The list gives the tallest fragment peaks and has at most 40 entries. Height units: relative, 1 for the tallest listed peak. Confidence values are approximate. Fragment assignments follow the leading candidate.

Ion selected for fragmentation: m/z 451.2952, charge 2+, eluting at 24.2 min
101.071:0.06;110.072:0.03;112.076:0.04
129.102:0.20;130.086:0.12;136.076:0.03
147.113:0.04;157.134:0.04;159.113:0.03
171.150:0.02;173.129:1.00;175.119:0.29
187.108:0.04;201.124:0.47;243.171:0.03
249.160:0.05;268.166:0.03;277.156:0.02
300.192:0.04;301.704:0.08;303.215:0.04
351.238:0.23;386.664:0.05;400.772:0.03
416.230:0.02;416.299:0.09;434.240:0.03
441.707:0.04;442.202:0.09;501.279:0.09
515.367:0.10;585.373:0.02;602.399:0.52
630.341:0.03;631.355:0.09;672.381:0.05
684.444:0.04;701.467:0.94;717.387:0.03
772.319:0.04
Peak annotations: 175.119 y_1, 303.215 y_2, 416.299 y_3, 515.367 y_4, 602.399 y_5, 301.704 y_5++, 701.467 y_6, 351.238 y_6++, 400.772 y_7++, 201.124 b_2, 300.192 b_3, 585.373 y_5-NH3, 684.444 y_6-NH3, 173.129 a_2, 159.113 VS-CO internal, 187.108 VS internal
First choice: TVVSVLKR
Posterior probability: 99%
Lower-ranked matches: none
Modified residues: none | Molecular formula: C40H76N12O11 | Calculated mass: 900.5757 Da | Explained intensity: 75% | Protein match: Polypeptide N-acetylgalactosaminyltransferase 2 (Galnt2, Q6PB93) | Protein's organism: Mus musculus | Neutral mass: 900.576 Da | Residues whose order the peaks leave open: none

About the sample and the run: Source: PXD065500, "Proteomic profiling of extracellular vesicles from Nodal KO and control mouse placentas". The sample analysed here came from Mus musculus. Conditions of this sample: material: placental extracellular vesicles; time: embryonic day 10.5; extract: size exclusion chromatography EVs, gel band. Enzyme: trypsin. The peptides were measured on Orbitrap Fusion.